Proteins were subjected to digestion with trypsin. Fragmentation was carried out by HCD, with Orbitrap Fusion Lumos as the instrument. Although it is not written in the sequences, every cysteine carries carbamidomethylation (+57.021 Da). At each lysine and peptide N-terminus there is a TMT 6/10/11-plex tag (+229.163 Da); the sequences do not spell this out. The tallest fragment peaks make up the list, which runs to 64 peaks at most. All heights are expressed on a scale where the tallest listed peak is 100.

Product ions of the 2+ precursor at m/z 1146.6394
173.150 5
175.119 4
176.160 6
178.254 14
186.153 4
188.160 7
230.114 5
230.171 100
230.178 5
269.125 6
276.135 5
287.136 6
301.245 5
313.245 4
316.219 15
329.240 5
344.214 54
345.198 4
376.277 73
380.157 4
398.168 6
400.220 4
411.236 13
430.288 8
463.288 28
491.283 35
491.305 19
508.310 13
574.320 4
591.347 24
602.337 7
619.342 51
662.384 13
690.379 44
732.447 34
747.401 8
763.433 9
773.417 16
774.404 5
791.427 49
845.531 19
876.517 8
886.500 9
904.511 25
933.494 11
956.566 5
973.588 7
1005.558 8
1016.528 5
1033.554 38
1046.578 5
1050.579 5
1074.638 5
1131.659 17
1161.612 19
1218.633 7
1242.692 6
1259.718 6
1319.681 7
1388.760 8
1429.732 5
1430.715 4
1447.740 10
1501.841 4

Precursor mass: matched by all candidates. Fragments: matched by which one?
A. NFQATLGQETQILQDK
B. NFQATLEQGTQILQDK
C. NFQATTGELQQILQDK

Option B: NFQATLEQGTQILQDK. Ion types: b and y; matched: 18 for A, 21 for B and 13 for C.

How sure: near certain
Peaks accounted for: [(230.17, "intact tag"), (376.28, "y1"), (344.21, "b1"), (619.34, "b3"), (791.43, "b5"), (690.38, "b4"), (1033.55, "b7"), (491.28, "b2"), (732.45, "y4"), (463.29, "a2"), (904.51, "b6"), (591.35, "a3"), (491.31, "y2"), (1161.61, "b8"), (845.53, "y5"), (1131.66, "y8"), (773.42, "b5-H2O"), (316.22, "a1"), (662.38, "a4"), (1447.74, "b11"), (886.50, "b6-H2O"), (763.43, "a5"), (1388.76, "y10"), (876.52, "a6"), (1005.56, "a7"), (973.59, "y6"), (1319.68, "b10"), (1218.63, "b9"), (602.34, "y3-NH3"), (287.14, "internal-QGT"), (269.13, "internal-QGT-H2O"), (1259.72, "y9"), (1242.69, "y9-NH3"), (1016.53, "b7-NH3"), (1074.64, "y7"), (1429.73, "b11-H2O"), (956.57, "y6-NH3"), (774.40, "b5-NH3"), (230.11, "internal-TQ"), (276.14, "internal-FQ"), (1430.72, "b11-NH3"), (1501.84, "y11"), (400.22, "internal-GTQI")]